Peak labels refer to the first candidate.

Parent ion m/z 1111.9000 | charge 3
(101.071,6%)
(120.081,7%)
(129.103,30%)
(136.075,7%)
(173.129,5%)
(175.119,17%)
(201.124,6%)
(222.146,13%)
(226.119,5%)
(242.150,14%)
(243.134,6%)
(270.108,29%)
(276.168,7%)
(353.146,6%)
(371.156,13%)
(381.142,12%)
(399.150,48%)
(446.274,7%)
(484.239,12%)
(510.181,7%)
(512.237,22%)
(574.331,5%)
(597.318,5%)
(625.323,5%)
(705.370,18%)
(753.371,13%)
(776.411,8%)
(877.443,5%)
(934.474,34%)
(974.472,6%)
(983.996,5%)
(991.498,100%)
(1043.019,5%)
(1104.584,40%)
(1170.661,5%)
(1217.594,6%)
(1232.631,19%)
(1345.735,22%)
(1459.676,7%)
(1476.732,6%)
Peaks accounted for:
175.119  y(1)
276.168  y(2)
574.331  y(5)
705.370  y(6)
776.411  y(7)
877.443  y(8)
934.474  y(9)
991.498  y(10)
1104.584  y(11)
1232.631  y(12)
1345.735  y(13)
446.274  b(4)
1476.732  b(14)
974.472  y(10)-NH3
983.996  y(19)-H2O^2+
173.129  internal TV-CO
201.124  internal TV
226.119  internal QP
242.150  internal LQ
243.134  internal EI
270.108  internal PGD
399.150  internal PGDE
512.237  internal PGDEI
625.323  internal PGDEIL
101.071  Imm-Q
120.081  Imm-F
Best match: IFKGAASEQSETVQPGDEILQLGGTAMQGLTR selected as M+1 (confidence 90%)
Chemical formula: C142H234N40O50S | Share of listed intensity explained: 76% | Cleavages seen: 13 of 31 | Source protein: Pro-interleukin-16 (IL16, Q14005)

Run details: The biological material was derived from Homo sapiens. Digest: trypsin. Fragmentation used: HCD.